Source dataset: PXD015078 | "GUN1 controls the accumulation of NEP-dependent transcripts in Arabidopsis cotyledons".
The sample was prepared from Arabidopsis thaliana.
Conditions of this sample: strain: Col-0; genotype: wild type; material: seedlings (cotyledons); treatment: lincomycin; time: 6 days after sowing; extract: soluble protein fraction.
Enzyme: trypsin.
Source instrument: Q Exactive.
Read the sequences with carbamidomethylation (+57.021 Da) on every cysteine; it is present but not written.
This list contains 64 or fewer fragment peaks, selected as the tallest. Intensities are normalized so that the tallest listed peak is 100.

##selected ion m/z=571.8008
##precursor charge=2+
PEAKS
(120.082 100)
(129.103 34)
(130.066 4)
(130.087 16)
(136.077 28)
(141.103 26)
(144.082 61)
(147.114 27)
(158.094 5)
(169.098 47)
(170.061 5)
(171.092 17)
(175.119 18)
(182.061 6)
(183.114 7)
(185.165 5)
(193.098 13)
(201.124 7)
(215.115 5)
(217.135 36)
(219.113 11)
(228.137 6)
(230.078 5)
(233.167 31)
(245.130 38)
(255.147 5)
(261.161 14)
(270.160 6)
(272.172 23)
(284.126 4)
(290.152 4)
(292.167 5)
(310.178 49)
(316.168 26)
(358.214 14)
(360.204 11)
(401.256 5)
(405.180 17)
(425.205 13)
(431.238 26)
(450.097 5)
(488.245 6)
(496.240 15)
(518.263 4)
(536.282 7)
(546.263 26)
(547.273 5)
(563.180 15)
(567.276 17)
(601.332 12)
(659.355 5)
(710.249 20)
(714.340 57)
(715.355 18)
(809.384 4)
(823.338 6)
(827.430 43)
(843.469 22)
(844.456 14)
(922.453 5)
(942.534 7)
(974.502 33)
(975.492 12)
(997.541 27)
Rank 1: APFIFAADYK, probability 99%
Mods: none
Chemical formula: C57H79N11O14
Calculated mass: 1141.5808 Da
Bonds covered: 9 of 9
Order not fixed by the main ion series: none
Fragment matches:
* 120.082 = F immonium
* 129.103 = y1-H2O+
* 130.087 = y1-NH3+
* 136.077 = Y immonium
* 141.103 = a2+
* 147.114 = y1+
* 169.098 = b2+
* 217.135 = internal PF-CO
* 219.113 = internal FA
* 233.167 = internal FI-CO
* 245.130 = internal PF
* 261.161 = internal FI
* 290.152 = internal FAA
* 292.167 = y2-H2O+
* 310.178 = y2+
* 316.168 = b3+
* 358.214 = internal PFI
* 405.180 = internal FAAD
* 425.205 = y3+
* 496.240 = y4+
* 536.282 = y9++
* 567.276 = y5+
* 714.340 = y6+
* 827.430 = y7+
* 974.502 = y8+